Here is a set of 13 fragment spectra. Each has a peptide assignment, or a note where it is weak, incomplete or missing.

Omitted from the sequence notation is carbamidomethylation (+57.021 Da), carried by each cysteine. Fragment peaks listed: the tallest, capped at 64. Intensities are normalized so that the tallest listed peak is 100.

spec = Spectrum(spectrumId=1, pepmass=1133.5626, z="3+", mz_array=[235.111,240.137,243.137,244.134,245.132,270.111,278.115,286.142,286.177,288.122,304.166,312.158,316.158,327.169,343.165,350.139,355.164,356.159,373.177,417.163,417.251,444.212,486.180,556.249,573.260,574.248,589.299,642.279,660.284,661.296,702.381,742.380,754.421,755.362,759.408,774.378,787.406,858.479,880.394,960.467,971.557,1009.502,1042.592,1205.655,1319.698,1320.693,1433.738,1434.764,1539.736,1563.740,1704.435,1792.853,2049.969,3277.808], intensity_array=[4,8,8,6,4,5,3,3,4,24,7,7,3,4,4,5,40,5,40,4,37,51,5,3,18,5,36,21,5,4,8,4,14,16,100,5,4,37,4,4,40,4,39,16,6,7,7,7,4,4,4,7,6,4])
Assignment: unidentified
Measured neutral mass: 3397.666 Da

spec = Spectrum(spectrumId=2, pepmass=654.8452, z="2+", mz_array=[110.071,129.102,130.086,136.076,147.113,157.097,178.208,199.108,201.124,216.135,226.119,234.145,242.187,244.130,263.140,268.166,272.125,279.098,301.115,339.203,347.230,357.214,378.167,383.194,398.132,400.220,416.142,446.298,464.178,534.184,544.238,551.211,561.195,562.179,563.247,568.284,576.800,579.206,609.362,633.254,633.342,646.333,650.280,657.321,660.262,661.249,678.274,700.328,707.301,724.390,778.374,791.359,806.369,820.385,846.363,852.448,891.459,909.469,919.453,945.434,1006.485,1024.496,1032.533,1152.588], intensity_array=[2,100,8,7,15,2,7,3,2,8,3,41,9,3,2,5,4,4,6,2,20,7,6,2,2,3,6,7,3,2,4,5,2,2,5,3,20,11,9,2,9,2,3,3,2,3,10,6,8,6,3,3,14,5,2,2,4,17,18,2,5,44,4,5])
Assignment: [+42.0106]-LKDGQDYVISK picked at isotope +1 [0.99]
Monoisotopic mass: 1306.6769 Da | Explained intensity: 66% | Backbone bonds with an ion: 10 of 10 | Measured neutral mass: 1307.676 Da (M+1 peak) | Order not fixed by the main ion series: none
Peak identities: 129.10 y(1)-H2O, 130.09 y(1)-NH3, 136.08 immonium Y, 147.11 y(1), 201.12 int IS, 216.14 y(2)-H2O, 234.15 y(2), 244.13 int KD, 263.14 int YV, 279.10 int DY, 301.12 int DGQ, 347.23 y(3), 378.17 int DYV, 416.14 int DGQD, 446.30 y(4), 464.18 int GQDY, 568.28 y(10)-NH3++, 576.80 y(10)++, 609.36 y(5), 724.39 y(6), 852.45 y(7), 891.46 y(8)-H2O, 909.47 y(8), 1006.49 y(9)-H2O, 1024.50 y(9), 1152.59 y(10)

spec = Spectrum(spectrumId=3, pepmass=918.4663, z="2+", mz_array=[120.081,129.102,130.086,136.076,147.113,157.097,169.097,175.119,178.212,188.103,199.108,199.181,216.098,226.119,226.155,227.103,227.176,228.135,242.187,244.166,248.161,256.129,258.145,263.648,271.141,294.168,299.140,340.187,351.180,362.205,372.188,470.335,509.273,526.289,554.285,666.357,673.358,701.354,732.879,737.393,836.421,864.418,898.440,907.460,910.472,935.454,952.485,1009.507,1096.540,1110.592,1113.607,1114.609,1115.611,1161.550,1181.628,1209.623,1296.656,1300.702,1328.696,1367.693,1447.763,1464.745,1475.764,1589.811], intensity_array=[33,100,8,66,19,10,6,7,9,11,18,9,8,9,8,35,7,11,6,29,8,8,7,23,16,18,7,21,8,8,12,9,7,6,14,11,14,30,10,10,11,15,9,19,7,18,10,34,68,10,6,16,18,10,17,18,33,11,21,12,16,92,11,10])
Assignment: unassigned
Measured neutral mass: 1834.918 Da

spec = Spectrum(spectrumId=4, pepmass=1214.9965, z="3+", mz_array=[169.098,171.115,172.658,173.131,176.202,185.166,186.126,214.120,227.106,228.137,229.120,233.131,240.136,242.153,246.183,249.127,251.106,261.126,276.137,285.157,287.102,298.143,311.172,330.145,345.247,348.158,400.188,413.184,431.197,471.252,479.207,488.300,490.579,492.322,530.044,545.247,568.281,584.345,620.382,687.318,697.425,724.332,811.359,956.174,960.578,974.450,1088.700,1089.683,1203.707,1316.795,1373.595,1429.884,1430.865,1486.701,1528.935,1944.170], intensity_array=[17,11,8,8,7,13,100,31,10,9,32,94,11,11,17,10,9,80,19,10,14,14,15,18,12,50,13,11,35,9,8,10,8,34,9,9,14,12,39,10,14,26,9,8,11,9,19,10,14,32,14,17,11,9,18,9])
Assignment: no confident match
Measured neutral mass: 3641.968 Da

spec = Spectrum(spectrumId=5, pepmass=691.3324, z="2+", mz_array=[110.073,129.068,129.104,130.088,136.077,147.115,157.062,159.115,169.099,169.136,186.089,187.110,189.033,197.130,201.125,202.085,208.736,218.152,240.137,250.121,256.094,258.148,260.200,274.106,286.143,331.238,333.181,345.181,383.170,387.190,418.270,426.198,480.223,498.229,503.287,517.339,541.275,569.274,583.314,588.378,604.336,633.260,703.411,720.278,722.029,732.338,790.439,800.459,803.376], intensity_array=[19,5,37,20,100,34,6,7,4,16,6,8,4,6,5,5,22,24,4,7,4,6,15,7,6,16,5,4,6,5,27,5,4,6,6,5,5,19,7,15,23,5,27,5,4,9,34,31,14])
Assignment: [+42.0106]-ANSNYSDAVSALK [0.99]
Monoisotopic mass: 1380.6521 Da | Explained intensity: 57% | Backbone bonds with an ion: 8 of 12 | Measured neutral mass: 1380.650 Da | Order not fixed by the main ion series: A1-Y5
Peak identities: 129.10 y(1)-H2O, 130.09 y(1)-NH3, 136.08 immonium Y, 147.12 y(1), 159.12 int VS-CO, 169.10 int VS-H2O, 187.11 int VS, 202.09 int NS, 240.14 int AVS-H2O, 256.09 int SDA-H2O, 258.15 int AVS, 260.20 y(2), 274.11 int SDA, 286.14 int DAV, 331.24 y(3), 418.27 y(4), 517.34 y(5), 588.38 y(6), 703.41 y(7), 790.44 y(8)

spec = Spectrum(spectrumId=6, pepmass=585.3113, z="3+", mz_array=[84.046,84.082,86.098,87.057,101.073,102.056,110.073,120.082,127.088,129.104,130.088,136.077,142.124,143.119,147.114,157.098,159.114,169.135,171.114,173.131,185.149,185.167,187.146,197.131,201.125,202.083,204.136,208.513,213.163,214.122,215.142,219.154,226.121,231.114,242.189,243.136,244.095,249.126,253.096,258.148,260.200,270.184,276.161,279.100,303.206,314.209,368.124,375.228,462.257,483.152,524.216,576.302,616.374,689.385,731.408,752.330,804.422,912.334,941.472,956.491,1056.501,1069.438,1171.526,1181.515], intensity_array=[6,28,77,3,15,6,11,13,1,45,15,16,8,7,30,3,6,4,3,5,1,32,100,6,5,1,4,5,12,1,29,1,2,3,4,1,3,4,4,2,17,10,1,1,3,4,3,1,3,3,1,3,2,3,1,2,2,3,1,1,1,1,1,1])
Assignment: TIVLGVN[+0.9840]DHDINSDLK [0.80]; TIVLGVNDHDINSDLK picked at isotope +1 [0.20]
The 1 Da shift has two readings: isotope or deamidation.
Measured neutral mass: 1752.912 Da
Peak identities (first sequence): 84.08 immonium K-NH3, 86.10 immonium L/I, 87.06 immonium N, 110.07 immonium H, 129.10 y(1)-H2O, 130.09 y(1)-NH3, 143.12 int LG-CO, 147.11 y(1), 157.10 int GV, 171.11 int LG, 185.17 int IV-CO, 187.15 a(2), 197.13 b(2)-H2O, 202.08 int NS, 213.16 int IV, 215.14 b(2), 242.19 y(2)-H2O, 253.10 int DH, 260.20 y(2), 270.18 int VLG, 314.21 b(3), 368.12 int N[+0.9840]DH, 375.23 y(3), 462.26 y(4), 483.15 int N[+0.9840]DHD, 576.30 y(5), 689.39 y(6), 804.42 y(7), 941.47 y(8), 1056.50 y(9), 1171.53 y(10)

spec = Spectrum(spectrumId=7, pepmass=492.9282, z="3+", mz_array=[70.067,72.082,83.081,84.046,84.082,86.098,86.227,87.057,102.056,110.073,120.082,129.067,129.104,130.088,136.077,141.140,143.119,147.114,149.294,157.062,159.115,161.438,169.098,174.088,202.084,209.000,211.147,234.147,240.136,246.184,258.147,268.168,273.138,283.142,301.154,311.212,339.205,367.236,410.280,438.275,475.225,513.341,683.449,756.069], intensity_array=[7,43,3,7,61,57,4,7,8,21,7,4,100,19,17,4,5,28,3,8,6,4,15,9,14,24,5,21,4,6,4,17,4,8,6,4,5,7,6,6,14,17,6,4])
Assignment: no peptide assigned
Measured neutral mass: 1475.763 Da

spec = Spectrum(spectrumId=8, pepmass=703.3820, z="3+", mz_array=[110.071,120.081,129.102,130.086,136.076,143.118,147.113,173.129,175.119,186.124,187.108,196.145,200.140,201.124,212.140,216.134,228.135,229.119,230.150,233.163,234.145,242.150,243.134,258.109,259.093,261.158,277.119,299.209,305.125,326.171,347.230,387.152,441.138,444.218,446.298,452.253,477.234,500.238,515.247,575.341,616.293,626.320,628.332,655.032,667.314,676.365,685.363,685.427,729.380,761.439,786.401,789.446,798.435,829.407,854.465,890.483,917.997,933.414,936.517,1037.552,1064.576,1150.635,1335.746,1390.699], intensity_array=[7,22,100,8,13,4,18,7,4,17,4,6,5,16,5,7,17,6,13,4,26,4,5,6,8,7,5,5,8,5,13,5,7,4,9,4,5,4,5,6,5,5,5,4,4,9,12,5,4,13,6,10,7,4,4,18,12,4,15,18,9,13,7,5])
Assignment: [+42.0106]-TKGAEELGKLFESVEVLSK picked at isotope +2 [0.95]
Monoisotopic mass: 2105.1256 Da | Explained intensity: 52% | Backbone bonds with an ion: 13 of 18 | Measured neutral mass: 2107.124 Da (M+2 peak) | Order not fixed by the main ion series: G3-E5, E6-L7, G8-K9, S13-V14
Peak identities: 120.08 immonium F, 129.10 y(1)-H2O, 130.09 y(1)-NH3, 147.11 y(1), 216.13 y(2)-H2O, 234.15 y(2), 258.11 int GAE, 299.21 int LGK, 347.23 y(3), 387.15 int GAEE, 446.30 y(4), 477.23 int LFES, 575.34 y(5), 655.03 y(18)+++, 761.44 y(7), 789.45 y(14)++, 890.48 y(8), 918.00 y(17)++, 1037.55 y(9), 1150.64 y(10), 1335.75 y(12)

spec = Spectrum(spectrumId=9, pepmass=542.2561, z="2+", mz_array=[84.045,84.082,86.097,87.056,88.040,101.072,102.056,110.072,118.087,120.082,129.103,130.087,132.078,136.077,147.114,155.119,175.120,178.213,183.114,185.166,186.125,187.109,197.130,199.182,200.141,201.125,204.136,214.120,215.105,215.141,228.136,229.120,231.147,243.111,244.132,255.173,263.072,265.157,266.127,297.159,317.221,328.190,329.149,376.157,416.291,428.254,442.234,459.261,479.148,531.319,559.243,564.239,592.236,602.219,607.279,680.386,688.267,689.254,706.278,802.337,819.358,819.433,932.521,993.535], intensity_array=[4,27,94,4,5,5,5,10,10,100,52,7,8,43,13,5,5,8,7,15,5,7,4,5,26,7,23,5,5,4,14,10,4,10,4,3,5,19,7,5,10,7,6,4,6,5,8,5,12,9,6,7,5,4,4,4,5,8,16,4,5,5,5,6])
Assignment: NLSEDM[+15.9949]IFV [0.99]
Monoisotopic mass: 1082.4954 Da | Explained intensity: 48% | Backbone bonds with an ion: 5 of 8 | Measured neutral mass: 1082.498 Da | Order not fixed by the main ion series: N1-L2, S3-D5
Peak identities: 84.05 immonium E-H2O, 86.10 immonium L/I, 87.06 a(1), 88.04 immonium D, 102.06 immonium E, 118.09 y(1), 120.08 immonium F, 183.11 int LS-H2O, 200.14 a(2), 201.13 int LS, 228.14 b(2), 263.07 int DM[+15.9949], 265.16 y(2), 297.16 b(3)-H2O, 376.16 int DM[+15.9949]I, 479.15 int SEDM[+15.9949], 559.24 b(5), 688.27 b(6)-H2O, 689.25 b(6)-NH3, 706.28 b(6), 802.34 b(7)-NH3, 819.36 b(7)

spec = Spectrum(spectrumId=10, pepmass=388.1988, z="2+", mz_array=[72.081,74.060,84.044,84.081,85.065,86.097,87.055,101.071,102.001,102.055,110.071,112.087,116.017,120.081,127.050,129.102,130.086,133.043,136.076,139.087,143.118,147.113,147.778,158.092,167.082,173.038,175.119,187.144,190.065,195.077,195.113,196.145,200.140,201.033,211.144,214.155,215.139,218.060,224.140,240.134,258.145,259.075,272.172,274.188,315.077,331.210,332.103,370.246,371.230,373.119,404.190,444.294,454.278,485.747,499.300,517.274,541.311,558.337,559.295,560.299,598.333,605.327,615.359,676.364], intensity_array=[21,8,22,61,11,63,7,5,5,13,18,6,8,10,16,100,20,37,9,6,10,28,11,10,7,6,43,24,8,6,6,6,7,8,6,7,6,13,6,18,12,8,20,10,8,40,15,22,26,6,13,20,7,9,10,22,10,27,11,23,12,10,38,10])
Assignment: CGNLGVR [0.99]
Monoisotopic mass: 774.3807 Da | Explained intensity: 36% | Backbone bonds with an ion: 6 of 6 | Measured neutral mass: 774.383 Da | Order not fixed by the main ion series: none
Peak identities: 72.08 immonium V, 86.10 immonium L/I, 87.06 immonium N, 112.09 immonium R-NH3, 133.04 a(1), 158.09 y(1)-NH3, 175.12 y(1), 190.07 a(2), 218.06 b(2), 274.19 y(2), 315.08 b(3)-NH3, 331.21 y(3), 332.10 b(3), 444.29 y(4), 541.31 y(5)-NH3, 558.34 y(5), 598.33 y(6)-NH3, 615.36 y(6)

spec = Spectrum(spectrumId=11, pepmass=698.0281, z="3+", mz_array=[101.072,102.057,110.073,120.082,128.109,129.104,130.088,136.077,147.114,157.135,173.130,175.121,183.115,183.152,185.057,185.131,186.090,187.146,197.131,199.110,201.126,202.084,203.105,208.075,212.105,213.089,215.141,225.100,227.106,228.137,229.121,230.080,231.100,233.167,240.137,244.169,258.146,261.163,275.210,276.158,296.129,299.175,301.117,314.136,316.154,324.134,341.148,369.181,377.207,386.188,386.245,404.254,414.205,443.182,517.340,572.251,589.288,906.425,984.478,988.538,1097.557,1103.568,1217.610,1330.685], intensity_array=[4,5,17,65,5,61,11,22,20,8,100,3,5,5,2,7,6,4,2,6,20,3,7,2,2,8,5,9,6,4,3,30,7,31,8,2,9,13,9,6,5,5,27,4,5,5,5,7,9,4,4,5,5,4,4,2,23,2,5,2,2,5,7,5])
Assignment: not identified
Measured neutral mass: 2091.062 Da

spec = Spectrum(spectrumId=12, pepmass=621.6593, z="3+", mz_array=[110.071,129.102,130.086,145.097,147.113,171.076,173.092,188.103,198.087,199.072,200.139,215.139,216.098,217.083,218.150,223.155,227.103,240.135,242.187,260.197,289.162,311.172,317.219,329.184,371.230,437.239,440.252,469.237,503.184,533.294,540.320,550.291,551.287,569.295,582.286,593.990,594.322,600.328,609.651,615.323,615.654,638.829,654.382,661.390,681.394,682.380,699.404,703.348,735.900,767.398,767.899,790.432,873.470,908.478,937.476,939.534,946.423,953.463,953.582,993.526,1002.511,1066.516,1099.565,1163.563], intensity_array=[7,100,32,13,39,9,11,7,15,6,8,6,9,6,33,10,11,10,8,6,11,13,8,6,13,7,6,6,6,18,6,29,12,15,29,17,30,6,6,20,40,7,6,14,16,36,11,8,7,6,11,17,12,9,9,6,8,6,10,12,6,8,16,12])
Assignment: QSIKELPEM[+15.9949]EKSEVAK picked at isotope +1 [0.99]
Monoisotopic mass: 1860.9503 Da | Explained intensity: 76% | Backbone bonds with an ion: 13 of 15 | Measured neutral mass: 1861.956 Da (M+1 peak) | Order not fixed by the main ion series: Q1-S2, S12-E13
Peak identities: 129.10 y(1)-H2O, 130.09 y(1)-NH3, 147.11 y(1), 188.10 a(2), 198.09 b(2)-H2O, 199.07 b(2)-NH3, 200.14 y(2)-H2O, 216.10 b(2), 217.08 int SE, 218.15 y(2), 227.10 int PE, 242.19 int IK, 311.17 b(3)-H2O, 317.22 y(3), 329.18 b(3), 371.23 int IKE, 437.24 y(8)-CH4SO++, 440.25 b(4)-NH3, 469.24 y(8)++, 503.18 int PEM[+15.9949]E, 533.29 y(5), 550.29 y(10)-CH4SO++, 569.30 b(5)-NH3, 582.29 y(10)++, 615.32 prec-H2O+++, 615.65 prec-NH3+++, 638.83 y(11)++, 661.39 y(6), 681.39 b(6)-H2O, 682.38 b(6)-NH3, 699.40 b(6), 703.35 y(12)++, 767.40 y(13)++, 767.90 y(13)++ isotope, 790.43 y(7), 873.47 y(8)-CH4SO, 908.48 b(8)-NH3, 937.48 y(8), 1002.51 y(9)-CH4SO, 1066.52 y(9), 1099.57 y(10)-CH4SO, 1163.56 y(10)

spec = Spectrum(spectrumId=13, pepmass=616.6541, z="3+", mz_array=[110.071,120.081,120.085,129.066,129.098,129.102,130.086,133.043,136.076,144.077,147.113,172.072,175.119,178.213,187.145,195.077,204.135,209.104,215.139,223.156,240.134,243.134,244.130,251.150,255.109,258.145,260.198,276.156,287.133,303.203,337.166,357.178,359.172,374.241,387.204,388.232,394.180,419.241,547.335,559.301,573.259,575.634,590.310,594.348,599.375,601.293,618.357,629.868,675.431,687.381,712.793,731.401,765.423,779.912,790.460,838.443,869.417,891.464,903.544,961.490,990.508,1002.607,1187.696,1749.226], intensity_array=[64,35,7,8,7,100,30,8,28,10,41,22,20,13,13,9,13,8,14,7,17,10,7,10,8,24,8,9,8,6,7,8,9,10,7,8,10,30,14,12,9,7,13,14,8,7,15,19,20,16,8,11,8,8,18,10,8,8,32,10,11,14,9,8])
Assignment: [+42.0106]-QTNSDAGQVIN[+0.9840]KKPFR picked at isotope +2 [0.98]
Monoisotopic mass: 1844.9381 Da | Explained intensity: 28% | Backbone bonds with an ion: 11 of 15 | Measured neutral mass: 1846.940 Da (M+2 peak) | Order not fixed by the main ion series: T2-S4, G7-Q8, P14-F15
Peak identities: 120.08 immonium F, 175.12 y(1), 244.13 a(2), 419.24 y(3), 547.34 y(4), 559.30 y(15)+++, 594.35 y(10)++, 629.87 y(11)++, 675.43 y(5), 687.38 y(12)++, 790.46 y(6), 838.44 y(15)++, 903.54 y(7), 1002.61 y(8), 1187.70 y(10)

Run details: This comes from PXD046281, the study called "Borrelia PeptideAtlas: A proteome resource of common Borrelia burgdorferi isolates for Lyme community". Taxon: Borreliella burgdorferi.